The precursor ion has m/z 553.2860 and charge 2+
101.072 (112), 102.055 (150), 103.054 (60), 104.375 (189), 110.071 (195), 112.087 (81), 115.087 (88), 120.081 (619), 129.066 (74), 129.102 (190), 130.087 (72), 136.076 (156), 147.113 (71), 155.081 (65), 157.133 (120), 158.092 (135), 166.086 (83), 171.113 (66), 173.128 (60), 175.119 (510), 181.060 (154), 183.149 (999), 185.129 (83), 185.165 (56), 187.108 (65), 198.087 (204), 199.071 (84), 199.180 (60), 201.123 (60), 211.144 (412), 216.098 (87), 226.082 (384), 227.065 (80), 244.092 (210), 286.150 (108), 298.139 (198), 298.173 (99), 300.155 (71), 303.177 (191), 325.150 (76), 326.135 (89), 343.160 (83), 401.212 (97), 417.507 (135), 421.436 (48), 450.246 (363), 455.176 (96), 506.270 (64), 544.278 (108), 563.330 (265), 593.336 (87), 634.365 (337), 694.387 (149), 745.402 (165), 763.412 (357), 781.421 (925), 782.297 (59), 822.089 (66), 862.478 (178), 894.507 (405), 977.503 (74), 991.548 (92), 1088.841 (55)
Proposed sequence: QDVEALFGAR
Probability: 99%
Share of listed intensity explained: 47%
Protein: Phenylalanine--tRNA ligase beta subunit (pheT, Q7WKR4)
Position in protein: 623-632
Taxon: Bordetella bronchiseptica
Neutral mass: 1104.557 Da
Residues the ladder does not order: G8-A9
Peak annotations: a1 (101.07), imm(E) (102.06), imm(R-NH3) (112.09), imm(F) (120.08), GA internal (129.07), AL-CO internal (157.13), y1-NH3 (158.09), y1 (175.12), AL internal (185.13), a2 (216.10), b2-H2O (226.08), b2-NH3 (227.07), b2 (244.09), y3-NH3 (286.15), VEA internal (300.16), y3 (303.18), b3-H2O (325.15), b3-NH3 (326.14), b3 (343.16), y4 (450.25), b4-NH3 (455.18), precursor-H2O²⁺ (544.28), y5 (563.33), y6 (634.37), y7-H2O (745.40), y7 (763.41), y8 (862.48), y9 (977.50)
Likely also present: LPISTTFVAR (2+), giving b2 (211.14), y5 (593.34), y6 (694.39), y7 (781.42), y8 (894.51)

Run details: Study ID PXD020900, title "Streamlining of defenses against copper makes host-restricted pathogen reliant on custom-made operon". In terms of species, the sample is from Bordetella bronchiseptica. Recorded for this sample: material: cells; medium: Stainer-Scholte medium. The proteins were cleaved with trypsin. Spectra were acquired on Q Exactive.